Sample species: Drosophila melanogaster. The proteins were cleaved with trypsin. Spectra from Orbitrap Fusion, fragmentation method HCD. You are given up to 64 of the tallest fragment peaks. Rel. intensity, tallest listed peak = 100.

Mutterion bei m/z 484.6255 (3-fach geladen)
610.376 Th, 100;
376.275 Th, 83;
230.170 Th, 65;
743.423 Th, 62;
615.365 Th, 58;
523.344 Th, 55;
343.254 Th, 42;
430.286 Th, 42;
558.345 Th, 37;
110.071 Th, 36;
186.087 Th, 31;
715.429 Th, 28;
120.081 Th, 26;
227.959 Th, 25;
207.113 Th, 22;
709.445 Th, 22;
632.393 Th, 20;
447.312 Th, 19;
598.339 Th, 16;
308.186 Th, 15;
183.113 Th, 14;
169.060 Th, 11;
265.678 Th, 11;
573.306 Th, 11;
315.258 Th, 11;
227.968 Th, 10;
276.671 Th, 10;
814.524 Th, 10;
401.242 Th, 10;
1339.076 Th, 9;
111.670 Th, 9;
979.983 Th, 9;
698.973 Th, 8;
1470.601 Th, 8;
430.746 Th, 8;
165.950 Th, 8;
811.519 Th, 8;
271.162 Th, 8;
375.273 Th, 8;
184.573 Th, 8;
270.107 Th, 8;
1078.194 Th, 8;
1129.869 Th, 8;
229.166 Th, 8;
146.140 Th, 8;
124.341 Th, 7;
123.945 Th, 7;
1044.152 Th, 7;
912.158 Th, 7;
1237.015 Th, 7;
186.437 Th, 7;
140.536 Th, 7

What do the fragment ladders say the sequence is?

The 3+ precursor at m/z 484.6255 corresponds to a neutral mass of 1450.855 Da.

Series: y; read from: C-terminus; start: water plus a proton (19.018):
y1 376.275: +357.257 = K(+229.16)
y2 523.344: +147.069 = F
y3 610.376: +87.032 = S
y4 709.445: +99.069 = V
Last y ion to MH+: 742.42 = unidentified residues

From a start of one proton (1.007), the b ions read from the N-terminal end:
b1 343.254: +342.247 = L/I with the terminal +229.16
b2 430.286: +87.032 = S
b3 558.345: +128.059 = Q
b4 615.365: +57.020 = G
b5 743.423: +128.058 = Q

Match = [+229.1629]-LSQGQVSFK[+229.1629], mass (calc.) = 1450.855 Da. The masses do not tell L from I, so that choice is not read from the ladders.

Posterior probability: 99%
Identified fragments:
120.081	Imm-F
186.087	internal QG
230.170	cleaved tag
315.258	a1
343.254	b1
376.275	y1
430.286	b2
523.344	y2
558.345	b3
598.339	b4-NH3
610.376	y3
615.365	b4
709.445	y4
715.429	a5
743.423	b5